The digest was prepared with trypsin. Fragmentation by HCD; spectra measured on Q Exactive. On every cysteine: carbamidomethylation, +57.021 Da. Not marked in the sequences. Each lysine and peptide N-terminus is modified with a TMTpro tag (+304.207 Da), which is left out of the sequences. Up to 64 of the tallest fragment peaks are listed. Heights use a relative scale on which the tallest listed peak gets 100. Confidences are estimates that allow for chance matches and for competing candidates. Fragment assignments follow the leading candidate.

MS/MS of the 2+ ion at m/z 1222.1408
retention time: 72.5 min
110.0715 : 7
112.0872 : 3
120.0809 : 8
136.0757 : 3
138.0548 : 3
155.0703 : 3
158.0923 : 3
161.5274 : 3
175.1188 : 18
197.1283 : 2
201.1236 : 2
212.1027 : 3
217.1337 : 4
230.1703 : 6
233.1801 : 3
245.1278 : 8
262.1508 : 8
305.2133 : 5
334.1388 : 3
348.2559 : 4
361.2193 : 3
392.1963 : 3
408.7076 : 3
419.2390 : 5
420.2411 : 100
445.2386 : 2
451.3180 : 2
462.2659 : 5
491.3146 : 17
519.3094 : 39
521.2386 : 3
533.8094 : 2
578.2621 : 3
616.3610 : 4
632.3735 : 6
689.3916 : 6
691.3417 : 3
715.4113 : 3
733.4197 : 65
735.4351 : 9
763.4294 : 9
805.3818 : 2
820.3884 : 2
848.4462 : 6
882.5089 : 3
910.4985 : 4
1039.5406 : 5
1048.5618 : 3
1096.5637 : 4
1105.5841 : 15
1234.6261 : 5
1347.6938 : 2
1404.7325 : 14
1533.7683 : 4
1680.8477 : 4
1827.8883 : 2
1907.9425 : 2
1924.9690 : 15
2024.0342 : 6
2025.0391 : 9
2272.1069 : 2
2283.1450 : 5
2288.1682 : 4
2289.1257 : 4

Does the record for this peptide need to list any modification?
None.

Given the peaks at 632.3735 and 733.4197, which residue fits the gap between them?
Delta = 101.0462; match: threonine (T) (residue mass 101.0477).

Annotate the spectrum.
m/z 420.2411: b(1)
m/z 733.4197: y(7)
m/z 519.3094: b(2)
m/z 175.1188: y(1)
m/z 491.3146: a(2)
m/z 1105.5841: y(11)
m/z 1924.9690: y(18)
m/z 1404.7325: y(14)
m/z 763.4294: b(4)
m/z 2025.0391: y(19) isotope
m/z 735.4351: a(4)
m/z 262.1508: y(2)
m/z 120.0809: immonium F
m/z 245.1278: internal PF
m/z 2024.0342: y(19)
m/z 632.3735: y(6)
m/z 848.4462: y(8)
m/z 1234.6261: y(12)
m/z 1039.5406: b(6)
m/z 305.2133: whole tag
m/z 462.2659: y(4)
m/z 616.3610: b(3)
m/z 1680.8477: y(16)
m/z 217.1337: internal PF-CO
m/z 1533.7683: y(15)
m/z 910.4985: b(5)
m/z 1096.5637: b(7)
m/z 361.2193: y(3)
m/z 392.1963: internal PFF
m/z 1048.5618: y(10)
m/z 158.0923: y(1)-NH3
m/z 578.2621: internal PFFEG
m/z 334.1388: internal FEG
m/z 691.3417: internal PFFEGL
m/z 882.5089: a(5)
m/z 112.0872: immonium R-NH3
m/z 521.2386: internal PFFE
m/z 715.4113: y(7)-H2O
m/z 1907.9425: y(18)-NH3
m/z 445.2386: y(4)-NH3
m/z 197.1283: internal VP
m/z 201.1236: internal SI

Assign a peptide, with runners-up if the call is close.
  DVPFFEGLEGSIDTGITVSR (very high)